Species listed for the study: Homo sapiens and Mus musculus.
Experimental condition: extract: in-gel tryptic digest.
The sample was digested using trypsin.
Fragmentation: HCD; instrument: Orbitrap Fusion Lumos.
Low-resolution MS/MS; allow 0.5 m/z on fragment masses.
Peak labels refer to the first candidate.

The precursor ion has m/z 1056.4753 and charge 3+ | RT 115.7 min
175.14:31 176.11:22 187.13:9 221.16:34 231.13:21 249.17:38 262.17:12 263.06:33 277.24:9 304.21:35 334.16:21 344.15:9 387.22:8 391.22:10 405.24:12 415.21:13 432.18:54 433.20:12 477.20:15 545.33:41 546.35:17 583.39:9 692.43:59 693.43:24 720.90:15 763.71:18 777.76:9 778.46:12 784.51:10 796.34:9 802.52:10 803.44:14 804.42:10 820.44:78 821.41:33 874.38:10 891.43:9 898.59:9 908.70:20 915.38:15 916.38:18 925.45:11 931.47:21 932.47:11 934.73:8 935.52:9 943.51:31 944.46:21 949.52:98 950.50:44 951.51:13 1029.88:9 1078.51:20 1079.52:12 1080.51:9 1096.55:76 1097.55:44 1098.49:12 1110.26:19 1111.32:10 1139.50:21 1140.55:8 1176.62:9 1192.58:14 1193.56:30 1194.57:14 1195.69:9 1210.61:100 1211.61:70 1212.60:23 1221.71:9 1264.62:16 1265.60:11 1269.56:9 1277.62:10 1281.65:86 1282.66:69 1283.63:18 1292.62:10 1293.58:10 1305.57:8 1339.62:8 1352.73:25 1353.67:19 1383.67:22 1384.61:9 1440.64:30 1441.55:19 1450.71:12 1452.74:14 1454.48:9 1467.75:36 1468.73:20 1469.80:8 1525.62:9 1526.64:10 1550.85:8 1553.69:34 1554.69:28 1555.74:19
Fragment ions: 175.14 -> y_1; 304.21 -> y_2; 432.18 -> y_3; 545.33 -> y_4; 692.43 -> y_5; 820.44 -> y_6; 949.52 -> y_7; 1096.55 -> y_8; 1210.61 -> y_9; 1281.65 -> y_10; 1352.73 -> y_11; 1467.75 -> y_12; 249.17 -> b_2; 477.20 -> b_4; 943.51 -> b_7; 1139.50 -> b_9; 1383.67 -> b_11; 1440.64 -> b_12; 720.90 -> b_12++; 1553.69 -> b_13; 908.70 -> b_15++; 1110.26 -> b_19++; 415.21 -> y_3-NH3; 803.44 -> y_6-NH3; 931.47 -> y_7-H2O; 1078.51 -> y_8-H2O; 1192.58 -> y_9-H2O; 1193.56 -> y_9-NH3; 1264.62 -> y_10-NH3; 1450.71 -> y_12-NH3; 231.13 -> b_2-H2O; 925.45 -> b_7-H2O; 221.16 -> a_2; 334.16 -> a_3; 915.38 -> a_7; 433.20 -> y_3 iso1; 546.35 -> y_4 iso1; 693.43 -> y_5 iso1; 821.41 -> y_6 iso1; 944.46 -> b_7 iso1; 1097.55 -> y_8 iso1; 1140.55 -> b_9 iso1; 1194.57 -> y_9-NH3 iso1; 1211.61 -> y_9 iso1; 1265.60 -> y_10-NH3 iso1; 1282.66 -> y_10 iso1; 1353.67 -> y_11 iso1; 1384.61 -> b_11 iso1; 1441.55 -> b_12 iso1; 1468.73 -> y_12 iso1; 1554.69 -> b_13 iso1
Call: FTLDC(+125.05)THPVEDGIM(+15.99)DAANFEQFLQER - 0.99
Modified residues: N-ethylmaleimide on C5 and oxidation on M14 | Share of listed intensity explained: 73% | Observed mass: 3166.404 Da